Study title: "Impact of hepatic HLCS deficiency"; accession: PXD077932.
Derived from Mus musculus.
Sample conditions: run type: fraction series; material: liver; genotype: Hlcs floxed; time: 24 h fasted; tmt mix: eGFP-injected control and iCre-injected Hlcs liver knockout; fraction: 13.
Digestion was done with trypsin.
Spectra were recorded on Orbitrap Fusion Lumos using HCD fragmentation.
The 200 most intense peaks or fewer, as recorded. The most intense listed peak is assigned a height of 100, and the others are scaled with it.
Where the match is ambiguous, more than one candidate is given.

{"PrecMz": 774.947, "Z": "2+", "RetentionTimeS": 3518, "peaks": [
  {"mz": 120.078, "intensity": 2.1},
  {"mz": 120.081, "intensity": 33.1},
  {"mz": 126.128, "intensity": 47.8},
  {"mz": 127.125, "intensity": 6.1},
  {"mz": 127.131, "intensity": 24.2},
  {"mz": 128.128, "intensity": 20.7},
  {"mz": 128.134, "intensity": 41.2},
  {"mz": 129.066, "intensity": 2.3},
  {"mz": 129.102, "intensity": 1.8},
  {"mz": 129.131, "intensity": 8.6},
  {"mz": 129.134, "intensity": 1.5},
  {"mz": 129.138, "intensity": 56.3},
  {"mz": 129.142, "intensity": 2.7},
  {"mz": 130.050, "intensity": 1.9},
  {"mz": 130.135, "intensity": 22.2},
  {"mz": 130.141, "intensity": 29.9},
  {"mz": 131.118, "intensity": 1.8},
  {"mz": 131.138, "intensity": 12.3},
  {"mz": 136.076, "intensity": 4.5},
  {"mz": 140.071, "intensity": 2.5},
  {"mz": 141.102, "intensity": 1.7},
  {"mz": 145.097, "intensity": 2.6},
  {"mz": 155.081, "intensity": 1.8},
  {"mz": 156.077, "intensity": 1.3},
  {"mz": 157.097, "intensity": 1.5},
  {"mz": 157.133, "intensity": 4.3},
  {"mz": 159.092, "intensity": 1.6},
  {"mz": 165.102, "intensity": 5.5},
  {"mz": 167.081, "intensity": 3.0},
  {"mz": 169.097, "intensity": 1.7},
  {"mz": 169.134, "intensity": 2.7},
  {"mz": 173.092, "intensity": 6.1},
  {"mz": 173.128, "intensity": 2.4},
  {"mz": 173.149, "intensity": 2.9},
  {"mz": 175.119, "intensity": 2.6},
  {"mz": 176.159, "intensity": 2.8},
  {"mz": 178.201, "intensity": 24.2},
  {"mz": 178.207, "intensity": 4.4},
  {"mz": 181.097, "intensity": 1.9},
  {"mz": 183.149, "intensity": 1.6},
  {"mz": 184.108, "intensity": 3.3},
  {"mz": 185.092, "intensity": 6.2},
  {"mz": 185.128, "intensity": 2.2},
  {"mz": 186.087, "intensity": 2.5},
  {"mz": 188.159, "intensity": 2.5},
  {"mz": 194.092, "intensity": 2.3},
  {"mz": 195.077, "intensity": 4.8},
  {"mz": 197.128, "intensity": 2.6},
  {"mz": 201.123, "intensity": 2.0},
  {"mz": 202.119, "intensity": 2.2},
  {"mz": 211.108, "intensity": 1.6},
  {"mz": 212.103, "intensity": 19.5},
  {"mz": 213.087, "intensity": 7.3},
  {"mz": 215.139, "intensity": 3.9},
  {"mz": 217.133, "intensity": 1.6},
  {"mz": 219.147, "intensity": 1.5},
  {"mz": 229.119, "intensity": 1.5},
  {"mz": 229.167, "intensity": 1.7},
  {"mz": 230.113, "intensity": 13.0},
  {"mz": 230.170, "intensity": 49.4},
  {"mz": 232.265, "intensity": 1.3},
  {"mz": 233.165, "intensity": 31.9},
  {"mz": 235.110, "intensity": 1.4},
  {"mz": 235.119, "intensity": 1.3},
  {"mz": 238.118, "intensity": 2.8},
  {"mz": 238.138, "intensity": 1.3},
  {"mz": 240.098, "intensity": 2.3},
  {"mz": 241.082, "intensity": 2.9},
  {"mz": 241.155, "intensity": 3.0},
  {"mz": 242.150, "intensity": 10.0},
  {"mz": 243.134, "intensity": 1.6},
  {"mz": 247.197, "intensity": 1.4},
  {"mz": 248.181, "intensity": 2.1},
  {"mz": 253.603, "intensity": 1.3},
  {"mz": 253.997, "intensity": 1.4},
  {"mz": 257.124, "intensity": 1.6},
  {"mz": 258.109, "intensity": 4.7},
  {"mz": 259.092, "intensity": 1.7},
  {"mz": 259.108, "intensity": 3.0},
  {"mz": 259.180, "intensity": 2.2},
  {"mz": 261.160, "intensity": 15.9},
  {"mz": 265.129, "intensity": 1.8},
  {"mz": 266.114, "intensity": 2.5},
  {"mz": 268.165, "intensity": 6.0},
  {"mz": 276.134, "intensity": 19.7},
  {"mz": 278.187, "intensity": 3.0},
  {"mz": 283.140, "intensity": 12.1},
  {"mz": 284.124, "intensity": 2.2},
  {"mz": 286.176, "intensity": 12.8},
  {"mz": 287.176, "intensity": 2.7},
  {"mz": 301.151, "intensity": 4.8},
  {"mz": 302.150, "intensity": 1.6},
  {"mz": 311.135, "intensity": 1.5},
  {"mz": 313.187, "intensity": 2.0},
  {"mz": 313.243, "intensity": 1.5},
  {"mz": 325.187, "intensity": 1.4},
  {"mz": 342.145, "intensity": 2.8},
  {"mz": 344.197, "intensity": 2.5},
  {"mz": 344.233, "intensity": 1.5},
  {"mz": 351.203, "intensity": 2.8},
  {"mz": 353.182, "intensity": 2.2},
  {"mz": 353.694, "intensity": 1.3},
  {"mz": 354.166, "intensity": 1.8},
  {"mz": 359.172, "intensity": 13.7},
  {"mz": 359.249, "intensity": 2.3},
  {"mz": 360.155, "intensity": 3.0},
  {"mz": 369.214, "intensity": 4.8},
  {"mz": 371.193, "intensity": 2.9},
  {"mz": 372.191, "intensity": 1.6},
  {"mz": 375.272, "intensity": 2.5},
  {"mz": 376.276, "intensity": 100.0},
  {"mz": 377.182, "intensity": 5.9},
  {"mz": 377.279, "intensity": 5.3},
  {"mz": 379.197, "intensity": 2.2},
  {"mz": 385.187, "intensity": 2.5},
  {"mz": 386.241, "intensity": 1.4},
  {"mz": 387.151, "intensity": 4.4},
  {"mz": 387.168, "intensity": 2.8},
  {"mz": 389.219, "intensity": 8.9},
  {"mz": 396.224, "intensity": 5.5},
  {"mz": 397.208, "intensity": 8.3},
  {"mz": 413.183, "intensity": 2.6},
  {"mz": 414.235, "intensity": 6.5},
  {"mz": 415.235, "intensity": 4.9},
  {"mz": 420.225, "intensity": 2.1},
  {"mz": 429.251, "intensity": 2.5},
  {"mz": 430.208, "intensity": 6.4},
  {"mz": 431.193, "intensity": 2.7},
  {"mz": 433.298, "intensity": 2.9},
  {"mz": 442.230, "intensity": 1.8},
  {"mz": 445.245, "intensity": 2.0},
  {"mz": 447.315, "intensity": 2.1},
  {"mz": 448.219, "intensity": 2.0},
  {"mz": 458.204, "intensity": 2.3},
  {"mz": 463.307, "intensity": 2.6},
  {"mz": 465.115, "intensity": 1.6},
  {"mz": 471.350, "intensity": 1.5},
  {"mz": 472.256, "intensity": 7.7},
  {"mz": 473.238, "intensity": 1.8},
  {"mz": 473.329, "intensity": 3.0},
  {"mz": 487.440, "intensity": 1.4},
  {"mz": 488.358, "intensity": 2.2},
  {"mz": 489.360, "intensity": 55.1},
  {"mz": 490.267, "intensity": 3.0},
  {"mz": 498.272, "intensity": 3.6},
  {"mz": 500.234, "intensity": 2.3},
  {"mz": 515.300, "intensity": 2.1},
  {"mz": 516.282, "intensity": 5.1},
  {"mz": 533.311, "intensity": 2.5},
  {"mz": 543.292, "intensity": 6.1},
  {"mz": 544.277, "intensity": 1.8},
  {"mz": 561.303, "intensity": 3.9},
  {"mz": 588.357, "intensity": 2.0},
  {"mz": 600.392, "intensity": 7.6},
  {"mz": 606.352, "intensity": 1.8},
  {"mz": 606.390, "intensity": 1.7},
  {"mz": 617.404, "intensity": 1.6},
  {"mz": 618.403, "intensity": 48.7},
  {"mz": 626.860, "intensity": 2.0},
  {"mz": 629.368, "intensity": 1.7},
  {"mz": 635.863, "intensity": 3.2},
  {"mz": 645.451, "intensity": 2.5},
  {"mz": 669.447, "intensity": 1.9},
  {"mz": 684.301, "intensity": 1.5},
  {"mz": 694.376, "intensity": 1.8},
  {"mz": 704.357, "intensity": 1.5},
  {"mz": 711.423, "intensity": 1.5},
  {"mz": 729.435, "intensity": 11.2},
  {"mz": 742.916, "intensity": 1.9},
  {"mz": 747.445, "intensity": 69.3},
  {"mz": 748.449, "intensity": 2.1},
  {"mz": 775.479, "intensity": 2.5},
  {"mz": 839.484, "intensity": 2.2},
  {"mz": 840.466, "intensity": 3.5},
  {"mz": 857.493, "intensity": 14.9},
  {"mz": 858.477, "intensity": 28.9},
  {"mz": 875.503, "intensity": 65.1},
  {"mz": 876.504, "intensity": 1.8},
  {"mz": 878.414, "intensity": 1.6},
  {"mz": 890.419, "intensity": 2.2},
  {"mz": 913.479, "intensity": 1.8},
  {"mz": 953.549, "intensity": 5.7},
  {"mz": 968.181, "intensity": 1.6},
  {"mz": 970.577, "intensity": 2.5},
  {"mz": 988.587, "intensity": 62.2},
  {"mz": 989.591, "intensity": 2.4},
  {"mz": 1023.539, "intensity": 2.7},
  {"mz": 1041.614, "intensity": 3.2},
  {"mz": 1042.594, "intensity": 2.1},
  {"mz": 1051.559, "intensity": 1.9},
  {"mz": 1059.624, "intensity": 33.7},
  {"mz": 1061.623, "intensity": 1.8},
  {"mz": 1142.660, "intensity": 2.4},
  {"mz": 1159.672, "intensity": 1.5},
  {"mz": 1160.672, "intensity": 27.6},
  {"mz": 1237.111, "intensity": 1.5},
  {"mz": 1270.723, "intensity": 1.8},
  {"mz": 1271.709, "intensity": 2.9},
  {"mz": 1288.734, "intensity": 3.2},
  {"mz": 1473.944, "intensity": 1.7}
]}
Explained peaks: 376.28: y1 +K[+229.1629], 489.36: y2 +I, 618.40: y3 +E, 747.45: y4 +E, 875.50: y5 +Q, 988.59: y6 +L, 1059.62: y7 +A, 1160.67: y8 +T, 1288.73: y9 +Q, 261.16: b2 +LF, 389.22: b3 +Q, 490.27: b4 +T, 561.30: b5 +A, 359.25: y1-NH3, 471.35: y2-H2O, 600.39: y3-H2O, 729.44: y4-H2O, 857.49: y5-H2O, 858.48: y5-NH3, 429.25: y5-H2O^2, 970.58: y6-H2O, 1041.61: y7-H2O, 1042.59: y7-NH3, 1142.66: y8-H2O, 1270.72: y9-H2O, 1271.71: y9-NH3, 635.86: y9-H2O^2, 372.19: b3-NH3, 472.26: b4-H2O, 473.24: b4-NH3, 543.29: b5-H2O, 544.28: b5-NH3, 913.48: b8-H2O, 233.17: a2, 533.31: a5, 145.10: int(TA-CO), 155.08: int(TA-H2O), 157.13: int(AL-CO), 173.09: int(TA), 185.13: int(AL), 202.12: int(QT-CO), 212.10: int(QT-H2O), 215.14: int(EI-CO), 230.11: int(QT), 240.10: int(QE-H2O), 241.08: int(EE-H2O), 242.15: int(LQ), 243.13: int(EI), 258.11: int(QE), 259.09: int(EE), 268.17: int(TAL-H2O), 276.13: int(FQ), 283.14: int(QTA-H2O), 286.18: int(TAL), 301.15: int(QTA), 313.19: int(ALQ), 353.18: int(LQE-H2O), 359.17: int(FQT-H2O), 371.19: int(LQE), 377.18: int(FQT), 387.15: int(QEE), 414.24: int(QTAL), 442.23: int(ALQE), 448.22: int(FQTA), 500.23: int(LQEE), 120.08: imm F, 230.17: intact tag, 126.13: reporter ion, 127.13: reporter ion, 127.13: reporter ion, 128.13: reporter ion, 128.13: reporter ion, 129.13: reporter ion, 129.13: reporter ion, 129.14: reporter ion, 129.14: reporter ion, 130.14: reporter ion, 130.14: reporter ion, 131.14: reporter ion, 377.28: y1 M+1, 748.45: y4 M+1, 876.50: y5 M+1, 989.59: y6 M+1
Plausible peptides: {"LFQTALQEEIK[+229.1629]": 0.99}
Calculated mass: 1547.8762 Da
Matched intensity: 79%
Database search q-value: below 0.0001
Measured neutral mass: 1547.879 Da
Order not shown by the fragments: L1-F2